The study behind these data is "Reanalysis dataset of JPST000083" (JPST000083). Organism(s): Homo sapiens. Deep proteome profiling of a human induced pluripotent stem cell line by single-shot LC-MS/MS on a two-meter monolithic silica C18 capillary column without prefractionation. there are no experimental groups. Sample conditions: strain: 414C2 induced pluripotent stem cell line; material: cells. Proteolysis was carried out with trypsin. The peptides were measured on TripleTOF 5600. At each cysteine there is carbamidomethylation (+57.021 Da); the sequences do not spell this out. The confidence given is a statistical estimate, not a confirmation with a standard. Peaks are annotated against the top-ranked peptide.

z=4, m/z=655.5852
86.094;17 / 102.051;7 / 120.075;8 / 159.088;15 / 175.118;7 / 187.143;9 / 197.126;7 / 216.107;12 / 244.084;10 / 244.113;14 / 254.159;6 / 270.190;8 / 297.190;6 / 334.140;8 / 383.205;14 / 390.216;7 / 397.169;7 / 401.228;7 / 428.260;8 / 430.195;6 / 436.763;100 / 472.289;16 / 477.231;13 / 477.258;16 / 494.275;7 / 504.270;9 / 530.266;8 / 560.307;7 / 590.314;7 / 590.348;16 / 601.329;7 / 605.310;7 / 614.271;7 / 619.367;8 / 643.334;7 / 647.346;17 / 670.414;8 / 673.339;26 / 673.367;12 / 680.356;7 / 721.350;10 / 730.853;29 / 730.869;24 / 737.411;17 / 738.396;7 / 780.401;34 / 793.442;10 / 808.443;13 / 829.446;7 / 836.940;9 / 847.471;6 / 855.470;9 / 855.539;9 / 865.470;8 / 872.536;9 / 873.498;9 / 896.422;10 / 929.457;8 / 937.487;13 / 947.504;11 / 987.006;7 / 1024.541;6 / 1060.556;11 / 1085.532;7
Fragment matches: imm L/I 86.09; y1 175.12; a2 187.14; b2-H2O 197.13; b3-H2O 383.21; b3 401.23; y7(2+) 436.76; y4 472.29; y8(2+) 494.28; b4-H2O 530.27; y5 619.37; b5 647.35; y11(2+) 673.34; y12(2+) 730.85; y13(2+) 780.40; y14(2+) 836.94; y7-NH3 855.47; b8-H2O 929.46; b9 1060.56; y9-NH3 1085.53
Possible sequences:
* LTWFVNEGLVDGWDDPRFPTVR [0.90]
Bond coverage: 11 of 21
Protein match: Bifunctional glutamate/proline--tRNA ligase (EPRS1, P07814)
Protein positions: 438-459
Taxon: Homo sapiens
Precursor neutral mass: 2618.312 Da